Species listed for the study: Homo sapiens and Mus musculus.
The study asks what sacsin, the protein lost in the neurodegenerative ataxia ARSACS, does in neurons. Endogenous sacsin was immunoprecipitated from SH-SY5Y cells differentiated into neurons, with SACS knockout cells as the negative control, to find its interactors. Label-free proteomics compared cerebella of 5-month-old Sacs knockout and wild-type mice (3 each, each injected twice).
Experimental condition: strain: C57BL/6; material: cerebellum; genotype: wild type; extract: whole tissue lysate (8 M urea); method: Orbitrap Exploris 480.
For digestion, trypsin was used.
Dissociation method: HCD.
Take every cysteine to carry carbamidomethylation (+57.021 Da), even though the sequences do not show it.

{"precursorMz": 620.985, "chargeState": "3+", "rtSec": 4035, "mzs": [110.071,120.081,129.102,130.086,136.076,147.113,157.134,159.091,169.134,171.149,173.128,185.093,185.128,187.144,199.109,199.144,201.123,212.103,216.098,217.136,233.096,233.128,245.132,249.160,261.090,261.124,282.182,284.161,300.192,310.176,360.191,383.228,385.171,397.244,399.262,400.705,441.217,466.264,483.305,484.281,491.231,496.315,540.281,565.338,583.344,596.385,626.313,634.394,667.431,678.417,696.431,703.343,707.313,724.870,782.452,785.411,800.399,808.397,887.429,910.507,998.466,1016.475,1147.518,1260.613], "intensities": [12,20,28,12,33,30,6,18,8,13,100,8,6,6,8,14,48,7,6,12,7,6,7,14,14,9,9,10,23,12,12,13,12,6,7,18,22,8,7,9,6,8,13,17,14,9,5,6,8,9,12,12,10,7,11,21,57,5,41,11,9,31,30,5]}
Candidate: TVVVTTIMESPYVMYK
Match confidence: high
Modifications: none | Molecular formula: C85H137N17O25S2 | Calculated mass: 1859.9413 Da | Bond coverage: 13 of 15 | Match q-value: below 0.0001 | Stretches of unproven order: T1-V2
Fragment matches:
ion	m/z
a2	173.128
y6	800.399
b2	201.123
y7	887.429
Y immonium	136.076
y8	1016.475
y1	147.113
y9	1147.518
y1-H2O	129.102
b3	300.192
y3	441.217
y6 2+	400.705
internal VV	199.144
internal ME	261.090
b6-H2O	583.344
y4	540.281
internal VV-CO	171.149
y1-NH3	130.086
internal PYV	360.191
b7-H2O	696.431
y5	703.343
internal IM-CO	217.136
y2	310.176
b3-H2O	282.182
y8-H2O	998.466
internal PY	261.124
internal SP	185.093
b4	399.262
internal ME-CO	233.096
internal IM	245.132
internal PY-CO	233.128
internal PYVM	491.231
y10	1260.613